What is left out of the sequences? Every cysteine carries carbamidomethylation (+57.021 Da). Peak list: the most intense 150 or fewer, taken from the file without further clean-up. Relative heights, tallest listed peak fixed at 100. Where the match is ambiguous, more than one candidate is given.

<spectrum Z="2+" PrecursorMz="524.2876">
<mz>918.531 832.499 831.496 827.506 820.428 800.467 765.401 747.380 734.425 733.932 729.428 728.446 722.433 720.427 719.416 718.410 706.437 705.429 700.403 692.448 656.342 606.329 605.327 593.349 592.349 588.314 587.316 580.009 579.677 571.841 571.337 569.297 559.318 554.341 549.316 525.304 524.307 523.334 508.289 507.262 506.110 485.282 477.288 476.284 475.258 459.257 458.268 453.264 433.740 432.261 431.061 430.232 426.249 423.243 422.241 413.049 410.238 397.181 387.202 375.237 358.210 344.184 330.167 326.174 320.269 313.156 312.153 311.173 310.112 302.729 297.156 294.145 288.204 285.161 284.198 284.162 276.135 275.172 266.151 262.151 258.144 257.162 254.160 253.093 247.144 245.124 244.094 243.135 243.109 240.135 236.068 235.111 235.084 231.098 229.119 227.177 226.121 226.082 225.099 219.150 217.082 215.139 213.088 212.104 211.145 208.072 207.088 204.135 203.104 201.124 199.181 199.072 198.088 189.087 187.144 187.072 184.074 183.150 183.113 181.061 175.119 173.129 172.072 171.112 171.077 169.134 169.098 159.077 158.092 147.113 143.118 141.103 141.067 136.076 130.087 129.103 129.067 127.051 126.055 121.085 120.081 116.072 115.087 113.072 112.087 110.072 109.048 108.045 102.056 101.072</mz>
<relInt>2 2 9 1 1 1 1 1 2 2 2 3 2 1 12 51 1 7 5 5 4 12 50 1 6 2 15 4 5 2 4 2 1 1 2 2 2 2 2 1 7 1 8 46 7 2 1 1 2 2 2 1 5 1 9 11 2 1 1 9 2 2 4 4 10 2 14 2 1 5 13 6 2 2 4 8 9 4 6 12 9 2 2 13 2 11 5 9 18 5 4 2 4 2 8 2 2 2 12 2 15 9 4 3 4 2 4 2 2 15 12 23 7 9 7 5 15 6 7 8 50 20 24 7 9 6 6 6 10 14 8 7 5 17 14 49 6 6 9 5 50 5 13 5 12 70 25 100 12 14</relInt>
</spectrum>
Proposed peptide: ESILETLSR
Certainty: 99%
Modifications: none | Formula: C44H78N12O17 | Precursor mass error: -0.1 ppm | Share of listed intensity explained: 31% | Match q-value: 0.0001 | Order not shown by the fragments: none
Assigned peaks: 175.119 = y1 | 262.151 = y2 | 375.237 = y3 | 476.284 = y4 | 605.327 = y5 | 718.410 = y6 | 831.496 = y7 | 918.531 = y8 | 217.082 = b2 | 330.167 = b3 | 158.092 = y1-NH3 | 245.124 = y2-NH3 | 358.210 = y3-NH3 | 458.268 = y4-H2O | 459.257 = y4-NH3 | 587.316 = y5-H2O | 700.403 = y6-H2O | 199.072 = b2-H2O | 312.153 = b3-H2O | 102.056 = a1 | 189.087 = a2 | 326.174 = int LET-H2O | 344.184 = int LET | 112.087 = imm(R-NH3) | 313.156 = b3-H2O M+1 | 477.288 = y4 M+1 | 588.314 = y5-H2O M+1 | 606.329 = y5 M+1 | 719.416 = y6 M+1 | 832.499 = y7 M+1

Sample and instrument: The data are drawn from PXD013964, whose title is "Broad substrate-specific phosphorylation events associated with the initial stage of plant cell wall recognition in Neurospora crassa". organism=Neurospora crassa. The digesting enzyme was trypsin. The instrument in this experiment was Q Exactive.